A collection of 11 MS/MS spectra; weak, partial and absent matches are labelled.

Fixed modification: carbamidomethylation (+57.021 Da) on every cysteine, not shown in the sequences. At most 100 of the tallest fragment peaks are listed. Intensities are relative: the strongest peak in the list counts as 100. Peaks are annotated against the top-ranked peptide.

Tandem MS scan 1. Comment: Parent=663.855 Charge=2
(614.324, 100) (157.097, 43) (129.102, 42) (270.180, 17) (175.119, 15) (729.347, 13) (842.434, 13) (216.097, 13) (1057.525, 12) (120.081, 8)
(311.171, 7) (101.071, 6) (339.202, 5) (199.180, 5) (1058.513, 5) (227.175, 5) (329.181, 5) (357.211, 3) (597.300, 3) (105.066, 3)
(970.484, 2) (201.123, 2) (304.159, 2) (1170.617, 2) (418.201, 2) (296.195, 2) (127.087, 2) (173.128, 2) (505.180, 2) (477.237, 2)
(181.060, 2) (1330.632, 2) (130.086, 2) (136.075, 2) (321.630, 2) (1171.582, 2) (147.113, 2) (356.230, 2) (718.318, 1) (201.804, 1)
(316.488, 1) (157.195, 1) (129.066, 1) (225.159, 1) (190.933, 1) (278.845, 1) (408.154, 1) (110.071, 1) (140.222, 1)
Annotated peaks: [(101.071, "imm Q"), (129.102, "a1"), (157.097, "b1"), (173.128, "int IS-CO"), (175.119, "y1"), (201.123, "int IS"), (216.097, "int SQ"), (270.180, "b2"), (304.159, "y2"), (311.171, "int PVN"), (329.181, "int ISQ"), (339.202, "b3-H2O"), (357.211, "b3"), (418.201, "y3"), (477.237, "y8-NH3++"), (597.300, "y5-NH3"), (614.324, "y5"), (729.347, "y6"), (842.434, "y7"), (970.484, "y8"), (1057.525, "y9"), (1170.617, "y10")]
Proposed peptide: (carb)-IISQLDPVNER [secure]
PTMs: carbamylation on the N-terminus
Matched intensity: 84%

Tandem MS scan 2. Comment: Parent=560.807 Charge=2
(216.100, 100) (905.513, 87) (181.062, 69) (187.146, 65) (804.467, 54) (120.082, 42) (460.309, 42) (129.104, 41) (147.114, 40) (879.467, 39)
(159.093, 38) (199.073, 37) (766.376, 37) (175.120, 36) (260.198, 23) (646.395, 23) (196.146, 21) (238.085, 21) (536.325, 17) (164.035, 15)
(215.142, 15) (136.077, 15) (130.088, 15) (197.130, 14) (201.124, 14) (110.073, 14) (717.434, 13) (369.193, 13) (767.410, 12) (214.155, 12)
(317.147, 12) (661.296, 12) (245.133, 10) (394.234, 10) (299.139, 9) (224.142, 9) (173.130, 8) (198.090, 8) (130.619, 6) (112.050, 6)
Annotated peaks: [(129.104, "y1-H2O"), (130.088, "y1-NH3"), (147.114, "y1"), (159.093, "imm W"), (173.130, "int SI-CO"), (198.090, "b2-H2O"), (199.073, "b2-NH3"), (201.124, "int SI"), (216.100, "b2"), (260.198, "y2"), (299.139, "b3-H2O"), (317.147, "b3"), (646.395, "y5"), (661.296, "b6"), (717.434, "y6"), (804.467, "y7"), (905.513, "y8")]
Proposed peptide: SQTSAWSILK [secure]
PTMs: none
Matched intensity: 50%

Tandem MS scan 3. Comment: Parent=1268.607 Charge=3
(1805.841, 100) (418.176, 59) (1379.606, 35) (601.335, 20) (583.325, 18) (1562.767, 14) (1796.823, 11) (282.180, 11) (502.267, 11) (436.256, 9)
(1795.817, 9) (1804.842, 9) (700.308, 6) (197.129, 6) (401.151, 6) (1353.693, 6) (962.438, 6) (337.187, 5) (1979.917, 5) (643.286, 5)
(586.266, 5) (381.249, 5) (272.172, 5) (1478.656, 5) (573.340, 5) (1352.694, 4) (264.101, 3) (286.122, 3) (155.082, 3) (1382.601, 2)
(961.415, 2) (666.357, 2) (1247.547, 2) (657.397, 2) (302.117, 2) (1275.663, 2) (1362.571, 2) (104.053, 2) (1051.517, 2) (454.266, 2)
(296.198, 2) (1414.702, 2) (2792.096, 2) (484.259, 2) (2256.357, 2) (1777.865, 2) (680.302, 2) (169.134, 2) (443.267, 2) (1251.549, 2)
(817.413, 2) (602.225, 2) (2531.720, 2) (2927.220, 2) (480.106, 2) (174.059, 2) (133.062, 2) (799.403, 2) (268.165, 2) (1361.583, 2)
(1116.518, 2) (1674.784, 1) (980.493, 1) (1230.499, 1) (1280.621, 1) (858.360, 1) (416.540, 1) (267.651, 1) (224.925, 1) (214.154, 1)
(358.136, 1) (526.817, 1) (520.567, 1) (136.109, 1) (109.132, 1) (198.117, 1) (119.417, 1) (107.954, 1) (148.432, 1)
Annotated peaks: [(104.053, "imm M"), (133.062, "y1"), (264.101, "y2"), (268.165, "int APV"), (286.122, "int PGM"), (296.198, "int PVV"), (401.151, "y4-NH3"), (418.176, "y4"), (502.267, "int KMIE"), (586.266, "y6"), (643.286, "y7"), (680.302, "int PSSFNF"), (700.308, "y8"), (961.415, "y10"), (1361.583, "y14-H2O"), (1362.571, "y14-NH3"), (1379.606, "y14"), (1478.656, "y15"), (1674.784, "y17"), (1979.917, "y20")]
Proposed peptide: RAAHESKMIEKHGGYKFSAPVVPSSFNFGGPAPGMN selected as M+1 [probable]
PTMs: none
Matched intensity: 34%

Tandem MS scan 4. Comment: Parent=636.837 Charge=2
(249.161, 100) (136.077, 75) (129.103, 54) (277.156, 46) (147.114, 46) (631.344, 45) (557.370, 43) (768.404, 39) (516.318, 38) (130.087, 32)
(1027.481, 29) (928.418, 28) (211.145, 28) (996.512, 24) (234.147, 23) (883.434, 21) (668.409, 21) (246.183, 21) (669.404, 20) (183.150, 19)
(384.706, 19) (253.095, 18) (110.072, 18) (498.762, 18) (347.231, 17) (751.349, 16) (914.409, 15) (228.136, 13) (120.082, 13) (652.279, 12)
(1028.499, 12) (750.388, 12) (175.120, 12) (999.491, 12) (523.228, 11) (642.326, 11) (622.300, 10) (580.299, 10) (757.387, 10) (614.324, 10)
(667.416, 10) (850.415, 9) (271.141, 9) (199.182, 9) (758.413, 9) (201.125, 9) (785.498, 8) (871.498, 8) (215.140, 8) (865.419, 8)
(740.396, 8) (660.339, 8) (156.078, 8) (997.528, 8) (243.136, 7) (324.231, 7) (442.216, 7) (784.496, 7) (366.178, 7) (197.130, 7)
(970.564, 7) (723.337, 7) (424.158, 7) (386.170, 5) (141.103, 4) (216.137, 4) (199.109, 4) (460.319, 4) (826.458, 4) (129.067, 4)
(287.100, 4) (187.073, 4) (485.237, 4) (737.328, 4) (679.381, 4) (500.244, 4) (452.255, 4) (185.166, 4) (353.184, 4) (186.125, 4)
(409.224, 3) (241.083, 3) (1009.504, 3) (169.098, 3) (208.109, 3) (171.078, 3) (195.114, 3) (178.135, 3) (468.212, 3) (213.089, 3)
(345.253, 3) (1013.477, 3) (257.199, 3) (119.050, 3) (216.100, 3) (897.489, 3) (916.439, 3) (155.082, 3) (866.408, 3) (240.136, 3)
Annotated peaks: [(110.072, "imm H"), (129.103, "y1-H2O"), (130.087, "y1-NH3"), (136.077, "imm Y"), (147.114, "y1"), (246.183, "y2"), (249.161, "a2"), (253.095, "int DH"), (271.141, "int GNV"), (277.156, "b2"), (287.100, "int N(deam)GN"), (345.253, "y3"), (366.178, "int LDH"), (384.706, "y7++"), (386.170, "int N(deam)GNV"), (424.158, "int HN(deam)GN"), (442.216, "y8++"), (498.762, "y9++"), (516.318, "y5"), (580.299, "y10++"), (614.324, "y6-NH3"), (631.344, "y6"), (642.326, "b5"), (768.404, "y7"), (865.419, "y8-H2O"), (866.408, "y8-NH3"), (883.434, "y8"), (928.418, "b8"), (996.512, "y9"), (999.491, "a9"), (1027.481, "b9")]
Proposed peptide: LYLDHN(deam)GNVVK [secure]
PTMs: deamidation on N6
Matched intensity: 57%

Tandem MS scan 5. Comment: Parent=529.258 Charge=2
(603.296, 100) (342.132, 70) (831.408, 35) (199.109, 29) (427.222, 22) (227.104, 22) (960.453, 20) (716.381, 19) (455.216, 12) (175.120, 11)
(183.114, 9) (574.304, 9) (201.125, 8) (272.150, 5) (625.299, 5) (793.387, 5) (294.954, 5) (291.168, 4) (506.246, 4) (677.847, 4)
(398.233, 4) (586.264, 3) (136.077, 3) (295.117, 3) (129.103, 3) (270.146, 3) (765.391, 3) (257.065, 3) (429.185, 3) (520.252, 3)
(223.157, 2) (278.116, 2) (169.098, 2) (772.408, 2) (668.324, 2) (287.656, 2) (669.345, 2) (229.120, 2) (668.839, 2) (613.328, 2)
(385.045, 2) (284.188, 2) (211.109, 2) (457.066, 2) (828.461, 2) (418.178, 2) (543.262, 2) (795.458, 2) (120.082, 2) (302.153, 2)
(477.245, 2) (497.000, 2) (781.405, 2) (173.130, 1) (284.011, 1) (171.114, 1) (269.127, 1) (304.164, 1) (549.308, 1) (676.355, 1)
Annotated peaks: [(169.098, "int PA"), (175.120, "y1"), (199.109, "a2"), (201.125, "int DI-CO"), (227.104, "b2"), (229.120, "int DI"), (302.153, "y5++"), (304.164, "y2"), (342.132, "b3"), (418.178, "y3-NH3"), (427.222, "a4"), (429.185, "int PAME"), (455.216, "b4"), (506.246, "y4"), (520.252, "parent-H2O++"), (586.264, "y5-NH3"), (603.296, "y5"), (716.381, "y6"), (831.408, "y7"), (960.453, "y8")]
Proposed peptide: PEDIPAMER [secure]
PTMs: none
Matched intensity: 77%

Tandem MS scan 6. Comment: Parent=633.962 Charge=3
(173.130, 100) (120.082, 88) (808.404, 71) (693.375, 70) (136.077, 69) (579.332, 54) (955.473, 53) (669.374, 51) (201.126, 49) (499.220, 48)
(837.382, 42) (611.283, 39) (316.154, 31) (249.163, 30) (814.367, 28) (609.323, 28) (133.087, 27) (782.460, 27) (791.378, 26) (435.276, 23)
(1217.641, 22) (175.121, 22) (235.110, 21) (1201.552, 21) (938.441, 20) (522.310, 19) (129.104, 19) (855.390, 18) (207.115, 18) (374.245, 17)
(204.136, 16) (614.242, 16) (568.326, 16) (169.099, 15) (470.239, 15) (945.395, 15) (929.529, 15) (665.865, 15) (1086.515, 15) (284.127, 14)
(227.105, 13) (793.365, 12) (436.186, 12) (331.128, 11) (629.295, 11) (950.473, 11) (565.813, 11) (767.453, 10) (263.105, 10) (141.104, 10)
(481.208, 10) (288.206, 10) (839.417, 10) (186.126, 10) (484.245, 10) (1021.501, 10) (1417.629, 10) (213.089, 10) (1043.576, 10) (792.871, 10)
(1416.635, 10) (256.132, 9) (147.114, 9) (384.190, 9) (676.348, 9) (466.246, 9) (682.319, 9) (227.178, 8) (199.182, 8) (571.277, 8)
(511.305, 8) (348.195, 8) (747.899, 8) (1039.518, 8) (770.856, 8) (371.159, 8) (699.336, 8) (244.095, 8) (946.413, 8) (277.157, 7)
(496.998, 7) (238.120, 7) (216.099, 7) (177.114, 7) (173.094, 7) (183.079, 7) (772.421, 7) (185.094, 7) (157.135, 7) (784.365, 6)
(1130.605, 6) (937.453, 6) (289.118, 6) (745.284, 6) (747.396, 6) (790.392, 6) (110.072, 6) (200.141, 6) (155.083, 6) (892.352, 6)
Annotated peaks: [(120.082, "imm F"), (141.104, "int PA-CO"), (169.099, "int PA"), (173.130, "a2"), (175.121, "y1"), (185.094, "int DP-CO"), (201.126, "b2"), (207.115, "int SF-CO"), (213.089, "int DP"), (216.099, "int SQ"), (235.110, "int SF"), (238.120, "int PAS-H2O"), (244.095, "int QD"), (256.132, "int PAS"), (263.105, "int FD"), (284.127, "int DPA"), (288.206, "y2"), (316.154, "b3"), (331.128, "int SQD"), (348.195, "int SFL"), (371.159, "int DPAS"), (384.190, "int PASQ"), (435.276, "y3"), (484.245, "b5"), (499.220, "int PASQD"), (522.310, "y4"), (571.277, "b6"), (579.332, "y5"), (676.348, "y6-NH3"), (693.375, "y6"), (699.336, "b7"), (790.392, "y7-H2O"), (791.378, "y7-NH3"), (792.871, "y14++"), (808.404, "y7"), (814.367, "b8"), (938.441, "y8-NH3"), (955.473, "y8"), (1086.515, "y9"), (1201.552, "y10"), (1416.635, "y12"), (1417.629, "y12 isotope")]
Proposed peptide: SLDPASQDMFDNGSFLR [secure]
PTMs: none
Matched intensity: 55%

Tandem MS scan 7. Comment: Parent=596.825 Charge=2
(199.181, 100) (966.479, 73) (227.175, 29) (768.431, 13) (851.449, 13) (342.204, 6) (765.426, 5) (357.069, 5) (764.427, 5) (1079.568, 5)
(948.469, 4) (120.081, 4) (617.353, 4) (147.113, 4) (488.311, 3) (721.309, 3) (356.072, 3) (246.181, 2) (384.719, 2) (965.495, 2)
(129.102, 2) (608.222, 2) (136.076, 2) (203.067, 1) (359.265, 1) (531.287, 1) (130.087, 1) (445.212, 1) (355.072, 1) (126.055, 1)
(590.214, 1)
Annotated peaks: [(120.081, "imm F"), (129.102, "y1-H2O"), (130.087, "y1-NH3"), (147.113, "y1"), (199.181, "a2"), (203.067, "int DS"), (227.175, "b2"), (246.181, "y2"), (342.204, "b3"), (359.265, "y3"), (488.311, "y4"), (531.287, "y9-H2O++"), (617.353, "y5"), (764.427, "y6"), (851.449, "y7"), (948.469, "y8-H2O"), (966.479, "y8"), (1079.568, "y9")]
Proposed peptide: LIDSFQ(deam)EIVK [secure]
PTMs: deamidation on Q6
Matched intensity: 86%

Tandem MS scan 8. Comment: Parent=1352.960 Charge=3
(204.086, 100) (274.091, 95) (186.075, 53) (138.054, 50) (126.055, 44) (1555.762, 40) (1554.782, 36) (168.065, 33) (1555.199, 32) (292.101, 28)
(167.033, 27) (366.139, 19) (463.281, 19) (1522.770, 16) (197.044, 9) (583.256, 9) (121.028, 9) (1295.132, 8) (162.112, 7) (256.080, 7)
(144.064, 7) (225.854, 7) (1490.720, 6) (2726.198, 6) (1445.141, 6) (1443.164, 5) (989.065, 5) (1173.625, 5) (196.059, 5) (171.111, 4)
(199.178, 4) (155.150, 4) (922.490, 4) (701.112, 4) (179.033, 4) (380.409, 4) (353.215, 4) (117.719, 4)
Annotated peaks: [(1490.720, "y26-NH3++"), (1554.782, "y14"), (1555.762, "y27++")]
Proposed peptide: (ac)-QLDQCEMILQASEYEDLEHKPGRLQDFYDSTAGK [uncertain]

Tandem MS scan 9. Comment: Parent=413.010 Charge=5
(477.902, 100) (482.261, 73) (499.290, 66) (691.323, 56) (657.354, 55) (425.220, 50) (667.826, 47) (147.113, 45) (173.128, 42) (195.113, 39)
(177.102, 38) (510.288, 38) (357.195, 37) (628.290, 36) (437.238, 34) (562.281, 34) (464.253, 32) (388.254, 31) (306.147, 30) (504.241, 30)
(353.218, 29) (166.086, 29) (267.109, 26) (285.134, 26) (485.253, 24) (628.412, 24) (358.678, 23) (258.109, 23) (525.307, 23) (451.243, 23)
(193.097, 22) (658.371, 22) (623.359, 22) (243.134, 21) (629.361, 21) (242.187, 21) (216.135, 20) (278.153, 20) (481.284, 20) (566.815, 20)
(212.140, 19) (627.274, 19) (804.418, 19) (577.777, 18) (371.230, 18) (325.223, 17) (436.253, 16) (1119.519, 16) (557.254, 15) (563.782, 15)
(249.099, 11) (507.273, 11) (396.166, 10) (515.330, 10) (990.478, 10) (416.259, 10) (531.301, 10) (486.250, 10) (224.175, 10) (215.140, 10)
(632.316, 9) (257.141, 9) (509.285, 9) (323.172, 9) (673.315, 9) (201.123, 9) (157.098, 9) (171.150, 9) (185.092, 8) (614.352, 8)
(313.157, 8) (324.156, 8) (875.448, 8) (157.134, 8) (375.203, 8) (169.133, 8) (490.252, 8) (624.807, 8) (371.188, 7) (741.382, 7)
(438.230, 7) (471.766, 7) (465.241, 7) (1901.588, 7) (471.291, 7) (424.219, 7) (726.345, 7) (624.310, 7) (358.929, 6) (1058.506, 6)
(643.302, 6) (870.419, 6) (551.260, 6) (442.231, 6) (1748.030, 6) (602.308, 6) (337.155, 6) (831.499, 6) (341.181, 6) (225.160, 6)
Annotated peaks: [(147.113, "y1"), (224.175, "b2-H2O"), (225.160, "b2-NH3"), (242.187, "b2"), (278.153, "y2"), (353.218, "b3-H2O"), (371.230, "b3"), (425.220, "y3"), (438.230, "y7++"), (442.231, "int PSKE"), (471.291, "a4"), (477.902, "y12+++"), (481.284, "b4-H2O"), (482.261, "b4-NH3"), (499.290, "b4"), (551.260, "y9-H2O++"), (562.281, "y4"), (624.310, "y10++"), (624.807, "y10++ isotope"), (667.826, "y11++"), (673.315, "y5-H2O"), (691.323, "y5"), (804.418, "y6"), (875.448, "y7"), (990.478, "y8"), (1119.519, "y9")]
Proposed peptide: KLEQMPSKEDAIEHFMK [secure]
PTMs: none
Matched intensity: 36%

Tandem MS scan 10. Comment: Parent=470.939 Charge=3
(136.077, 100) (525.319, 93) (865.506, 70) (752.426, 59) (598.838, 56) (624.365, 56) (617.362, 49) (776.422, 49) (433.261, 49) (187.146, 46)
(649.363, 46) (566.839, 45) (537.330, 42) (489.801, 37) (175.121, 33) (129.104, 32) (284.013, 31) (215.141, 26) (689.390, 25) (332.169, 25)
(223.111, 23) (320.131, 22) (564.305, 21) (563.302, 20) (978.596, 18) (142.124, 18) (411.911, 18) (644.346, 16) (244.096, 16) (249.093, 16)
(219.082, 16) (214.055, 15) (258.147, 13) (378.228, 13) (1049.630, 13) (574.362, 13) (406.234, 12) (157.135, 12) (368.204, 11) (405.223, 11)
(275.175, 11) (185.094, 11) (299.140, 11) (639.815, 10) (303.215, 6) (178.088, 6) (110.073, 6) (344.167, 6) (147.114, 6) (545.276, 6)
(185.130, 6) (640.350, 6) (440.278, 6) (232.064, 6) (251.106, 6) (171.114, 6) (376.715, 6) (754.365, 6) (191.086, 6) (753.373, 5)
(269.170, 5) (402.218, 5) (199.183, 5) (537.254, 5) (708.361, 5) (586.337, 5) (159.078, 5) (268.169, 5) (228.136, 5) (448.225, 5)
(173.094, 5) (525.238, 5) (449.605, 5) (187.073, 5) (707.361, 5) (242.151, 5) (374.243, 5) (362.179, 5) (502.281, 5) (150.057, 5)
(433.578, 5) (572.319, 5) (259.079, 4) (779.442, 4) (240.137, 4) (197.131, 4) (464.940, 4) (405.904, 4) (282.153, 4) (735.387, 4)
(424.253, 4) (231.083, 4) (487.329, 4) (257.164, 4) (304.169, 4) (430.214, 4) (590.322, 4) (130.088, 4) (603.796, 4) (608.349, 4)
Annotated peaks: [(110.073, "imm H"), (157.135, "int AI-CO"), (175.121, "y1"), (185.094, "int SP"), (185.130, "int AI"), (187.146, "a2"), (191.086, "int M(ox)A-CO"), (197.131, "b2-H2O"), (215.141, "b2"), (219.082, "int M(ox)A"), (231.083, "int TM(ox)-H2O"), (242.151, "int LQ"), (249.093, "int TM(ox)"), (269.170, "y4++"), (303.215, "y2"), (304.169, "y5-NH3++"), (320.131, "int TM(ox)A"), (332.169, "int M(ox)AI"), (344.167, "b3-H2O"), (362.179, "b3"), (368.204, "y6-NH3++"), (376.715, "y6++"), (424.253, "y7-H2O++"), (433.261, "y7++"), (440.278, "y3"), (449.605, "parent-CH4SO+++"), (464.940, "parent-H2O+++"), (489.801, "y8++"), (525.319, "y9++"), (537.330, "y4"), (566.839, "y10-CH4SO++"), (590.322, "y10-NH3++"), (598.838, "y10++"), (617.362, "y11-CH4SO++"), (624.365, "y5"), (640.350, "y11-H2O++"), (649.363, "y11++"), (752.426, "y6"), (865.506, "y7"), (978.596, "y8"), (1049.630, "y9")]
Proposed peptide: ITM(ox)AILQSPHKR [secure]
PTMs: oxidation on M3
Matched intensity: 59%

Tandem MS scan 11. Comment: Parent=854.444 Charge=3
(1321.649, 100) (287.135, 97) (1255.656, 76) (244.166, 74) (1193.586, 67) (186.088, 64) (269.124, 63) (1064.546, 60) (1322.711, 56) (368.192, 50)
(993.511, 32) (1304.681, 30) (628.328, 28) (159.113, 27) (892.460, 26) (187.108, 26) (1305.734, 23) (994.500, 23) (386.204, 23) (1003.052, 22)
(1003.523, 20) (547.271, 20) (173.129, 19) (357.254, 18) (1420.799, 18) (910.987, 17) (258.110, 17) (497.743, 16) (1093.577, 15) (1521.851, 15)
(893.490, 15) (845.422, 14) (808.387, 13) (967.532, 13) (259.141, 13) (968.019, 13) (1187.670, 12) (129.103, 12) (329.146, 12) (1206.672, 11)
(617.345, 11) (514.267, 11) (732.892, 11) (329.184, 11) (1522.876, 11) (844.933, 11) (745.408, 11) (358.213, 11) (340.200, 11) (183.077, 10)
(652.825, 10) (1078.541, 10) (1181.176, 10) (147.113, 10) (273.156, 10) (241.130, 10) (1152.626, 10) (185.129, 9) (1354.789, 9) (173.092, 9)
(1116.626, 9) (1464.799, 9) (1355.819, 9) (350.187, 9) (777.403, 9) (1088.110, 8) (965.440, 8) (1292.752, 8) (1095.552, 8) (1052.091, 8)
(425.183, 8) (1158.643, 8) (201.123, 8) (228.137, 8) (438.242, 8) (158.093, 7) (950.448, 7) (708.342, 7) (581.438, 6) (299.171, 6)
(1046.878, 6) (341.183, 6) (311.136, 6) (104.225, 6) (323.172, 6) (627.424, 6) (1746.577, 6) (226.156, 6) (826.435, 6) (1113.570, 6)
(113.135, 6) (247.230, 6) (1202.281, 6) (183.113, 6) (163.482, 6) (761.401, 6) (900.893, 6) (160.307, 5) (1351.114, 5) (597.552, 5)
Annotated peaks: [(129.103, "y1-H2O"), (147.113, "y1"), (226.156, "y2-H2O"), (244.166, "y2"), (269.124, "int ANT-H2O"), (287.135, "int ANT"), (311.136, "int QEA-H2O"), (329.146, "int QEA"), (329.184, "int TVQ"), (357.254, "y3"), (386.204, "int ANTV"), (826.435, "b15-H2O++"), (845.422, "y15-NH3++"), (892.460, "y7"), (993.511, "y8"), (1064.546, "y9"), (1193.586, "y10"), (1321.649, "y11")]
Proposed peptide: (ac)-TSRVVNRANTVQEATFQMELPK [probable]
PTMs: acetylation on the N-terminus
Matched intensity: 36%

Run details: Species of origin: Homo sapiens. The method of fragmentation was HCD.